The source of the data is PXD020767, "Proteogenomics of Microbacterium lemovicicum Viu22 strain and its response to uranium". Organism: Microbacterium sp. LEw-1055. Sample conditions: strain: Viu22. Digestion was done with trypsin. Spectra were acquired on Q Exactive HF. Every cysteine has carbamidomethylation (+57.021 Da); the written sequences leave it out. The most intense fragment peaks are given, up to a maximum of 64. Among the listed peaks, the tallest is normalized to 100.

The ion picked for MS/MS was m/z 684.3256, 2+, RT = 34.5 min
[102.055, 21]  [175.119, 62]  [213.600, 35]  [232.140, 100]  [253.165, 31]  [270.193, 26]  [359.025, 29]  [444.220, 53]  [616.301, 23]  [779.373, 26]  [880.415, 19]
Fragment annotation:
* 232.14 = y(2)
* 175.12 = y(1)
* 444.22 = y(4)
* 779.37 = y(7)
* 616.30 = y(6)
* 102.06 = E immonium
* 880.42 = y(8)
Best hit: IGESTTYTAPN[+0.9840]GR, 99%
Modifications: deamidation on N11
Formula: C57H90N16O23
Backbone bonds with an ion: 6 of 12
Neutral mass: 1366.637 Da
Residues whose order the peaks leave open: I1-T5, T8-A9, P10-N11